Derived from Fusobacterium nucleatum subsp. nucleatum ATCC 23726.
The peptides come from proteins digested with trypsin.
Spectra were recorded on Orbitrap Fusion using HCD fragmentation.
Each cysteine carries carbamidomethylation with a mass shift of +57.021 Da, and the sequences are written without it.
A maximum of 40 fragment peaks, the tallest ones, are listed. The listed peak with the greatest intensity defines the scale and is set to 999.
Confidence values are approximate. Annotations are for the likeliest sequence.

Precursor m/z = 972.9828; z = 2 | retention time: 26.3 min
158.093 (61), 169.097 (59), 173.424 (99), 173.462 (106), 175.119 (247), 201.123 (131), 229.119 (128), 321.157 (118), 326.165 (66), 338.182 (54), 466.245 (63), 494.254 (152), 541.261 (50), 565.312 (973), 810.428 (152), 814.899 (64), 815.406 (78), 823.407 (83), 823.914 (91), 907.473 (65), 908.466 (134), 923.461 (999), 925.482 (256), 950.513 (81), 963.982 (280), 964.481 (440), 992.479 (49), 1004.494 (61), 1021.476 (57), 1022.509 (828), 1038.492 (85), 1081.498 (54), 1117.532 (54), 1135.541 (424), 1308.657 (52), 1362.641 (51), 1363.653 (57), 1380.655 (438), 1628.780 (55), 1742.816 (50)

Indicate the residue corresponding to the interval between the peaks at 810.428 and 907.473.
The match is proline (P): gap 97.045, residue mass 97.053.

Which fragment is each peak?
158.093 y1-NH3; 169.097 int. AP; 175.119 y1; 201.123 a2; 229.119 b2; 321.157 y2-NH3; 338.182 y2; 466.245 y3; 565.312 y4; 810.428 b7; 814.899 y14-NH3^2; 815.406 y14-NH3^2 isotope; 823.407 y14^2; 823.914 y14^2 isotope; 907.473 b8; 908.466 y16^2; 923.461 y8; 963.982 prec-H2O^2; 964.481 prec-NH3^2; 1004.494 b9-H2O; 1021.476 y9-NH3; 1022.509 b9; 1038.492 y9; 1117.532 y10-H2O; 1135.541 y10; 1362.641 b13-H2O; 1363.653 b13-H2O isotope; 1380.655 b13; 1628.780 y14-NH3

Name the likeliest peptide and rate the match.
EVAPAWRPN[Deamidated]GSVDVQYR
Probability correct: 99%

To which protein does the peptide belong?
Major outer membrane protein (HMPREF0397_1003, D5RCR8), residues 49 to 65.

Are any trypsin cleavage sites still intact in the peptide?
Zero missed sites.

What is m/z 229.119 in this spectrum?
Ion b2 is the peak at m/z 229.119: the first 2 residues (EV), charge 1+.

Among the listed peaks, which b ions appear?
b2, b7, b8, b9 and b13.